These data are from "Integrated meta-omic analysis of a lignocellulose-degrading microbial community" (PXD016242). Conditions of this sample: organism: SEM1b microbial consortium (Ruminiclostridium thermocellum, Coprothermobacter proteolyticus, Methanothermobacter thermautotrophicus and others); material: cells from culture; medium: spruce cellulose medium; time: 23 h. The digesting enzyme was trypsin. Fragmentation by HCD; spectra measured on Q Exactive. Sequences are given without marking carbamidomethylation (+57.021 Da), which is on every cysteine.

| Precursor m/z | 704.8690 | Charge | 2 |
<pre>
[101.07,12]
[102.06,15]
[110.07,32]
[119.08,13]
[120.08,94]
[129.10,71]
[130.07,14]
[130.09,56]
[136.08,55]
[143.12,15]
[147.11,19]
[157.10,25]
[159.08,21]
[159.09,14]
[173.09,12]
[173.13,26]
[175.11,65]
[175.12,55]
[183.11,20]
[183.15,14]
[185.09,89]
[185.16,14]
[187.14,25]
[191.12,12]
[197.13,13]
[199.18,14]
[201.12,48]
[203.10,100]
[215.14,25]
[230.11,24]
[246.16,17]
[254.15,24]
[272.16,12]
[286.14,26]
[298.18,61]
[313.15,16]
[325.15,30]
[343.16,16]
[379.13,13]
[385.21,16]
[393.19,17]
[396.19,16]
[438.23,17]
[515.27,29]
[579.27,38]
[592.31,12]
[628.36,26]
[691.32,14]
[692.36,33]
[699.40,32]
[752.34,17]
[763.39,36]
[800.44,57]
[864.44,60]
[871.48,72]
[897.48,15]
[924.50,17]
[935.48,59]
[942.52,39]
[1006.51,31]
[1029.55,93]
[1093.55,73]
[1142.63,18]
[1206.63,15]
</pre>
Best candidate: TTISAATALWM(+15.99)AR [0.99]
Molecular formula: C61H101N17O19S; Theoretical neutral mass: 1407.7180 Da; Precursor error: +3.8 ppm; Share of listed intensity explained: 58%; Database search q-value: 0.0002; Taxon: Methanothermobacter thermautotrophicus; Measured neutral mass: 1407.723 Da
Peak assignments:
<pre>
[101.07,12] ?
[102.06,15] ?
[110.07,32] ?
[119.08,13] ?
[120.08,94] ?
[129.10,71] ?
[130.07,14] ?
[130.09,56] ?
[136.08,55] ?
[143.12,15] ?
[147.11,19] ?
[157.10,25] ?
[159.08,21] ?
[159.09,14] imm(W)
[173.09,12] ?
[173.13,26] ?
[175.11,65] a2
[175.12,55] y1
[183.11,20] ?
[183.15,14] ?
[185.09,89] b2-H2O
[185.16,14] ?
[187.14,25] ?
[191.12,12] ?
[197.13,13] ?
[199.18,14] ?
[201.12,48] ?
[203.10,100] b2
[215.14,25] ?
[230.11,24] int(SAA)
[246.16,17] y2
[254.15,24] int(ISA-H2O)
[272.16,12] int(ISA)
[286.14,26] ?
[298.18,61] b3-H2O
[313.15,16] ?
[325.15,30] ?
[343.16,16] ?
[379.13,13] ?
[385.21,16] b4-H2O
[393.19,17] y3
[396.19,16] ?
[438.23,17] ?
[515.27,29] y4-CH4SO
[579.27,38] y4
[592.31,12] ?
[628.36,26] y5-CH4SO
[691.32,14] ?
[692.36,33] y5
[699.40,32] y6-CH4SO
[752.34,17] ?
[763.39,36] y6
[800.44,57] y7-CH4SO
[864.44,60] y7
[871.48,72] y8-CH4SO
[897.48,15] ?
[924.50,17] ?
[935.48,59] y8
[942.52,39] y9-CH4SO
[1006.51,31] y9
[1029.55,93] y10-CH4SO
[1093.55,73] y10
[1142.63,18] y11-CH4SO
[1206.63,15] y11
</pre>